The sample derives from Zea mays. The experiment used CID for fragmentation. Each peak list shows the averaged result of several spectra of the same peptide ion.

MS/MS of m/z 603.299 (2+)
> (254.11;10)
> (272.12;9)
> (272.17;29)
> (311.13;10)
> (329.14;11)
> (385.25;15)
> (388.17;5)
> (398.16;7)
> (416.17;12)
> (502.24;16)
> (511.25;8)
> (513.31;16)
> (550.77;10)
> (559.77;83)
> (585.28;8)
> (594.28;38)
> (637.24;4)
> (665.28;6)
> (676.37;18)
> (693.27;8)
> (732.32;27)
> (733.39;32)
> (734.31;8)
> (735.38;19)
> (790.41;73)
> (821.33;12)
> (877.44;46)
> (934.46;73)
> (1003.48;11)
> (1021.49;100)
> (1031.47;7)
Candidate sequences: {"SPSGSGGYQIPR": "firm"}
Share of listed intensity explained: 91%; Bond coverage: 11 of 11; Stretches of unproven order: none
Peak labels:
* 272.17 = y2
* 385.25 = y3
* 513.31 = y4
* 676.37 = y5
* 733.39 = y6
* 790.41 = y7
* 877.44 = y8
* 934.46 = y9
* 1021.49 = y10
* 511.25 = y10++
* 559.77 = y11++
* 272.12 = b3
* 329.14 = b4
* 416.17 = b5
* 693.27 = b8
* 821.33 = b9
* 1031.47 = b11
* 1003.48 = y10-H2O
* 502.24 = y10-H2O++
* 550.77 = y11-H2O++
* 254.11 = b3-H2O
* 311.13 = b4-H2O
* 398.16 = b5-H2O
* 388.17 = a5
* 665.28 = a8
* 594.28 = p-H2O++